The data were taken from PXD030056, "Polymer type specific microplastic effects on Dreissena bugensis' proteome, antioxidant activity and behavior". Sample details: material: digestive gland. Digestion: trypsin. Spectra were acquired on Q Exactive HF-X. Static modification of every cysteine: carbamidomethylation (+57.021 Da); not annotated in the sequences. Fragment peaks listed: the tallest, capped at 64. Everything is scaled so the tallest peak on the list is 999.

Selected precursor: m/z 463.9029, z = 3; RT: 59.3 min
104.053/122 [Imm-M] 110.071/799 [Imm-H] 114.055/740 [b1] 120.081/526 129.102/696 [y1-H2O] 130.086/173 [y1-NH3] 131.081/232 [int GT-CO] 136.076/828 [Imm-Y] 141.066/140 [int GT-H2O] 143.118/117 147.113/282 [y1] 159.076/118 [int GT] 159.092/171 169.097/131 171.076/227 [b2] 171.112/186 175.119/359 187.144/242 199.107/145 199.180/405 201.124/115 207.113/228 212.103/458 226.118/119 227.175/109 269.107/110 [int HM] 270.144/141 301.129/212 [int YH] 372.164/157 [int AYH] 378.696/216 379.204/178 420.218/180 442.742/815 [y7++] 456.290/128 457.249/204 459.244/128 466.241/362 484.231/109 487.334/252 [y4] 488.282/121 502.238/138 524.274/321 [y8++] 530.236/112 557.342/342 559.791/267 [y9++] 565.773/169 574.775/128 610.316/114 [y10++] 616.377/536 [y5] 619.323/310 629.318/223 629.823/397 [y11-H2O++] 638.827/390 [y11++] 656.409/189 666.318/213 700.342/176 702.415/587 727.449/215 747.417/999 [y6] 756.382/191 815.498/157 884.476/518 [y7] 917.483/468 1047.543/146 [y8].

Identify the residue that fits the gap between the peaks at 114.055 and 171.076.
They sit 57.021 apart, and that matches glycine (G) (residue mass 57.021).

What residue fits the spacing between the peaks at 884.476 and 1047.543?
The two peaks differ by 163.067; this matches tyrosine (Y), residue mass 163.063.

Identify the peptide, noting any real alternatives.
[Acetyl]-AGTAYHMEALRK (confidence 0.99)

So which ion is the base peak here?
That's y6 at m/z 747.417, in other words the last 6 residues (MEALRK), charge 1+.

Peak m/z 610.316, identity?
The m/z 610.316 peak is y10++, meaning the last 10 residues (TAYHMEALRK), charge 2+.

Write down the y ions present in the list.
y1, y4, y5, y6, y7, y8, y9, y10 and y11.

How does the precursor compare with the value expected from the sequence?
m/z calculated: 463.9030. Resulting error: -0.1 ppm.